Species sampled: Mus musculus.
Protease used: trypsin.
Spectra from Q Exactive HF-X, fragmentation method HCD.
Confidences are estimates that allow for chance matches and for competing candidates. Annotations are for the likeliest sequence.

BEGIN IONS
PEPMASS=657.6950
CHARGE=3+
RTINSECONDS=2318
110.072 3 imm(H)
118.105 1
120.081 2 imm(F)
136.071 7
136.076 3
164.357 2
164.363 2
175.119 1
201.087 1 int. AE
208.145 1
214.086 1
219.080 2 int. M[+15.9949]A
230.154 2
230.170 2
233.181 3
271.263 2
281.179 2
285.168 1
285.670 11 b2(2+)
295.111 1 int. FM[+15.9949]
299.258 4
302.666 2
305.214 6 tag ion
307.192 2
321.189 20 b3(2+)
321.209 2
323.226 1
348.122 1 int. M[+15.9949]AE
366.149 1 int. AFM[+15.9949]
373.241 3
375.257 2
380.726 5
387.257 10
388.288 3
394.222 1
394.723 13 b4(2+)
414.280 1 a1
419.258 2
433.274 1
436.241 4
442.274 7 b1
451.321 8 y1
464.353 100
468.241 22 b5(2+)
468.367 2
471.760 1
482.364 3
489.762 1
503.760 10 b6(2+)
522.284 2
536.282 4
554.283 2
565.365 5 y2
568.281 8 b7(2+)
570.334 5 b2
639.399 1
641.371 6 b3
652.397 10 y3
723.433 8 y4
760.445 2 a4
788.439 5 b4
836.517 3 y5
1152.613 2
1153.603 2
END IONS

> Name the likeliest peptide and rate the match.
[+304.2071]-HQAFM[+15.9949]AELASNK[+304.2071]
Est. probability: 99%
Other candidates: none

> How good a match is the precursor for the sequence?
Against the calculated m/z of 657.6920, the error is +4.6 ppm.

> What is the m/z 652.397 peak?
The peak at m/z 652.397 is the ion y3, which here means the last 3 residues (SNK), charge 1+.

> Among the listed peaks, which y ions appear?
y1, y2, y3, y4 and y5.